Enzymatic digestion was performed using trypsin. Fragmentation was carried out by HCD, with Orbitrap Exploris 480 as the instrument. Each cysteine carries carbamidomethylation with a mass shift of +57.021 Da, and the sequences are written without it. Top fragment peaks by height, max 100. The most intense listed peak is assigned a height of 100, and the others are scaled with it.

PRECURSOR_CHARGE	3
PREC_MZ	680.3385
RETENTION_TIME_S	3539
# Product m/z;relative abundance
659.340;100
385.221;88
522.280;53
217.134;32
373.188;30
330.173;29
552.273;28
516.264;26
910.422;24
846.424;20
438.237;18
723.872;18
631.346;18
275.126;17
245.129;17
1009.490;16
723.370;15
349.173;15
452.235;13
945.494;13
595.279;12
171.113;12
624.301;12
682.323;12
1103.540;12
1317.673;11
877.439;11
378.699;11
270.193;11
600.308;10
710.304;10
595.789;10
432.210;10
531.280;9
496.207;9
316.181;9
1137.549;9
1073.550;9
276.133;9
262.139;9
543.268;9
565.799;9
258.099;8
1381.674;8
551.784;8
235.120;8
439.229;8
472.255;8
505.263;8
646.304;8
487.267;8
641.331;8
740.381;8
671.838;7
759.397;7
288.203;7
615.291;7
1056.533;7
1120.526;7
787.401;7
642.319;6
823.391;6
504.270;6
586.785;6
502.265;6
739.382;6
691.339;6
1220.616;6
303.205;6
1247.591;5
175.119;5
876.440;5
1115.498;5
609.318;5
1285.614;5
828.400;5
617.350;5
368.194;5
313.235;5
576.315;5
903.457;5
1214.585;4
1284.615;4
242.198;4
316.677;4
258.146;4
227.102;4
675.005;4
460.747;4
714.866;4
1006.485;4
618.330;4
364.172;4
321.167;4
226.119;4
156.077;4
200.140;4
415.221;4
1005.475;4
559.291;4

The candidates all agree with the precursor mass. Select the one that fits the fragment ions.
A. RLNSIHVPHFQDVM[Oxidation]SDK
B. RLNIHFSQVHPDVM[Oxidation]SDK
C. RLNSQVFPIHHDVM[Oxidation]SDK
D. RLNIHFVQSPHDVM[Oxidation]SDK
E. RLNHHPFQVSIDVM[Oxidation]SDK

E (RLNHHPFQVSIDVM[Oxidation]SDK).

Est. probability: 90%
Peaks accounted for:
mz,ion
262.139,y2
349.173,y3
496.207,y4
595.279,y5
710.304,y6
823.391,y7
910.422,y8
1009.490,y9
1137.549,y10
1284.615,y11
1381.674,y12
691.339,y12^2+
828.400,y14^2+
270.193,b2
432.210,y4-CH4SO
531.280,y5-CH4SO
646.304,y6-CH4SO
846.424,y8-CH4SO
945.494,y9-CH4SO
1073.550,y10-CH4SO
1120.526,y10-NH3
1220.616,y11-CH4SO
1317.673,y12-CH4SO
659.340,y12-CH4SO^2+
504.270,b4-NH3
641.331,b5-NH3
321.167,b5-NH3^2+
600.308,b10-NH3^2+
242.198,a2
1285.614,y11 isotope